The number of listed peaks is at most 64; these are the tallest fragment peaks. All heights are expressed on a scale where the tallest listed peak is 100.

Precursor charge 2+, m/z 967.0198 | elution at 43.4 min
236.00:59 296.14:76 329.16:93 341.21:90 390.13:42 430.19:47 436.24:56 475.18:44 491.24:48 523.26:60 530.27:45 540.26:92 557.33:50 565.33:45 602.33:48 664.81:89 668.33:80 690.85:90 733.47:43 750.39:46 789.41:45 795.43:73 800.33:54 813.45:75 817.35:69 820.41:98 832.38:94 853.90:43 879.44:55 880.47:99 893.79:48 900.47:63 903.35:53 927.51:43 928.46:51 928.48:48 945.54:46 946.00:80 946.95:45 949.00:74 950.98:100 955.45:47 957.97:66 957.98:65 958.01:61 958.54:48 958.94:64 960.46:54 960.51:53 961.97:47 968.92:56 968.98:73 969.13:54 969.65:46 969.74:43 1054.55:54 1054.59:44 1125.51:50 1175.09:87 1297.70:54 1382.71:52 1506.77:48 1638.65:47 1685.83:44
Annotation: 436.24 y4, 523.26 y5, 750.39 y7, 879.44 y8, 813.45 b7, 1054.59 b9, 1297.70 b11, 795.43 b7-H2O, 958.01 parent-H2O++
Candidate: RLAELETLQENISSTTK
How sure: fairly confident
Other possibilities: none close
Mods: none; Molecular formula: C81H141N23O31; Theoretical neutral mass: 1932.0164 Da; Precursor error: +4.5 ppm; Share of listed intensity explained: 14%; Backbone bonds with an ion: 6 of 16; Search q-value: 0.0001; Taxon: Candidatus Lokiarchaeum; Neutral mass: 1932.025 Da; Order taken from the database: R1-T7, L8-Q9, S14-K17

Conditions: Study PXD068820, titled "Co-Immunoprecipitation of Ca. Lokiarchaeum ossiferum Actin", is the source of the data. Sample species: Candidatus Lokiarchaeum ossiferum. Sample conditions: material: formaldehyde-crosslinked cell lysate; treatment: anti-Lokiactin antibody pull-down; extract: immunoprecipitation, on-bead digest. The digest was prepared with trypsin. The mass spectrometer used for acquisition was timsTOF HT.